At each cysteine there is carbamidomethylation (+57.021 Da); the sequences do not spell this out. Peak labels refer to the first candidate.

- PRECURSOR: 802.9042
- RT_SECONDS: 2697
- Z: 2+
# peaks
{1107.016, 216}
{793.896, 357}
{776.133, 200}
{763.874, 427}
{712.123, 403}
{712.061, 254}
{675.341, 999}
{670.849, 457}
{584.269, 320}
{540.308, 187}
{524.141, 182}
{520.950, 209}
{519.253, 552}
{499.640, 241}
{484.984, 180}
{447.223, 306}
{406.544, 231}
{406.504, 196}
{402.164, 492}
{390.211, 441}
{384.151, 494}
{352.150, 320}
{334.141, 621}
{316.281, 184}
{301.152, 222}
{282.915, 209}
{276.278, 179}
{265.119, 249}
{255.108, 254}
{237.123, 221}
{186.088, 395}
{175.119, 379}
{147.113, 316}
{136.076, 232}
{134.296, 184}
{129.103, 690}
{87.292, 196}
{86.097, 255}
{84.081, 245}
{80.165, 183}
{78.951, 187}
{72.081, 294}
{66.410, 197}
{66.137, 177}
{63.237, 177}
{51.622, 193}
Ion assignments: 175.119 -> y1 +R; 390.211 -> y3 +QS; 519.253 -> y4 +E; 675.341 -> y6 +GV; 670.849 -> y12++; 265.119 -> b2 +YT; 352.150 -> b3 +S; 334.141 -> b3-H2O; 447.223 -> b4-H2O; 237.123 -> a2; 793.896 -> precursor-H2O++; 72.081 -> imm V; 86.097 -> imm L/I; 136.076 -> imm Y
Top hit: YTSINTHLGVEQSR (fairly confident, 90%)
Chemical formula: C68H109N21O24
Intensity explained: 40%
Bonds covered: 6 of 13
Organism: Cryptococcus neoformans
Stretches of unproven order: Y1-T2, I4-L8, G9-V10, Q12-S13

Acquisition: Origin (species): Cryptococcus neoformans VNI. The protease used was trypsin. Instrument: Q Exactive HF.